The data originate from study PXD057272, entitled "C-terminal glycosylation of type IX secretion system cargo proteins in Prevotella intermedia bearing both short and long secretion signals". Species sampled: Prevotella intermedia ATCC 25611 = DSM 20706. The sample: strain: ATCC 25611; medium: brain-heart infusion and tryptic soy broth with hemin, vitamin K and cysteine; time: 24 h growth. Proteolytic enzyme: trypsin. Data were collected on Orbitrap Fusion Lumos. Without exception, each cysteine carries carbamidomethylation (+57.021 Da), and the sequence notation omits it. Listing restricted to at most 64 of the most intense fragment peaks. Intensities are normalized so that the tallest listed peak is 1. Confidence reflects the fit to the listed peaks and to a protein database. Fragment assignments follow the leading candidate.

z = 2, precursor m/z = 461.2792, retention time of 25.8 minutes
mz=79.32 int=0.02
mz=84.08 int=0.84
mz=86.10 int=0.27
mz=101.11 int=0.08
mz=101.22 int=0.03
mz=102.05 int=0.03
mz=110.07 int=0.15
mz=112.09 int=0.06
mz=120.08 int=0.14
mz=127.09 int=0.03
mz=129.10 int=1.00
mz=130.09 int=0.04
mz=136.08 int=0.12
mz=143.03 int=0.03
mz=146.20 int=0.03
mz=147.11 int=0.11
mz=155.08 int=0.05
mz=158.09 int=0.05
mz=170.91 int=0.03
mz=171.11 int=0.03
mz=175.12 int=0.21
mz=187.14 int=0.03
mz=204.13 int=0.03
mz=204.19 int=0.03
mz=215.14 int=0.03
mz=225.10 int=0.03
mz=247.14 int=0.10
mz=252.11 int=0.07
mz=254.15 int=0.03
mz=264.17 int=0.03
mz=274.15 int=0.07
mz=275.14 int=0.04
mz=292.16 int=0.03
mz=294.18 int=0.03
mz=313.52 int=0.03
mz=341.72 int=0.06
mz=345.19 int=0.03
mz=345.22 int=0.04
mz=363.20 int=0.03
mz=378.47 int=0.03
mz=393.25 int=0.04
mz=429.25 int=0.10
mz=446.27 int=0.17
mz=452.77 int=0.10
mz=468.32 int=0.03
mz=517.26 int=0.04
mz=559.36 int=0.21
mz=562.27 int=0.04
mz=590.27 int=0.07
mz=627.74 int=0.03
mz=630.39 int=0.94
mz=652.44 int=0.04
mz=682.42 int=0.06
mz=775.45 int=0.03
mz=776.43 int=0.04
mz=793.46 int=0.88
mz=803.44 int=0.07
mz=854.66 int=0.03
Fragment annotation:
| m/z | ion |
|---|---|
| 175.12 | y1 |
| 345.22 | y3 |
| 446.27 | y4 |
| 559.36 | y5 |
| 630.39 | y6 |
| 793.46 | y7 |
| 292.16 | b2 |
| 363.20 | b3 |
| 158.09 | y1-NH3 |
| 429.25 | y4-NH3 |
| 775.45 | y7-H2O |
| 776.43 | y7-NH3 |
| 274.15 | b2-H2O |
| 275.14 | b2-NH3 |
| 345.19 | b3-H2O |
| 101.11 | a1 |
| 264.17 | a2 |
| 452.77 | parent-NH3²⁺ |
| 171.11 | int. GL |
| 187.14 | int. LT-CO |
| 215.14 | int. LT |
| 84.08 | imm(K-NH3) |
| 86.10 | imm(L/I) |
| 112.09 | imm(R-NH3) |
| 136.08 | imm(Y) |
Leading candidate: KYALTGLR (prob. 0.99)
Modified residues: none
Elemental formula: C42H72N12O11
Monoisotopic mass: 920.5444 Da
Precursor error: -0.5 ppm
Share of listed intensity explained: 64%
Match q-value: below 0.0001
Residues whose order the peaks leave open: G6-L7